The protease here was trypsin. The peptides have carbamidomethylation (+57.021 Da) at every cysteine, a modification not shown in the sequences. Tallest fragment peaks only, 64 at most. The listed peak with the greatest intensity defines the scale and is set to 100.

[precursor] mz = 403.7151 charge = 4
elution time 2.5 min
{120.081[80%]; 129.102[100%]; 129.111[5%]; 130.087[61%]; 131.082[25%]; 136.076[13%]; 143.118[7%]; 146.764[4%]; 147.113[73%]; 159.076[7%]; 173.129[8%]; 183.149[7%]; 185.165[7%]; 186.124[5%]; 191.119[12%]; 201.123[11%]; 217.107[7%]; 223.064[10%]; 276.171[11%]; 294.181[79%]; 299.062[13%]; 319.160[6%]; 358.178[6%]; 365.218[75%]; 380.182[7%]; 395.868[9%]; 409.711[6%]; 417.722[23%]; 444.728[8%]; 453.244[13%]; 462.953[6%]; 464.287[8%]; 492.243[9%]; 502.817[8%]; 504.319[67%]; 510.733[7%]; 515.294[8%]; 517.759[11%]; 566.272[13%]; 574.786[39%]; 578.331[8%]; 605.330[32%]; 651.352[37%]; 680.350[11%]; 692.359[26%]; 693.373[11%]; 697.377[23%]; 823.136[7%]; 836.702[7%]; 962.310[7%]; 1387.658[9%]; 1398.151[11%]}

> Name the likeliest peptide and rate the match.
KFGQVHHAENVAFK
Match confidence: secure

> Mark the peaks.
147.113 y1
294.181 y2
365.218 y3
464.287 y4
578.331 y5
276.171 b2
697.377 b6
417.722 b7^2
453.244 b8^2
517.759 b9^2
574.786 b10^2
129.102 y1-H2O
130.087 y1-NH3
680.350 b6-NH3
444.728 b8-NH3^2
566.272 b10-NH3^2
120.081 imm F

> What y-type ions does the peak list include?
y1, y2, y3, y4 and y5.

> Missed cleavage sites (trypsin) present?
1 missed: after K1.

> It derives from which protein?
Heme oxygenase HugZ (hugZ, O25087, Helicobacter pylori), residues 23 to 36.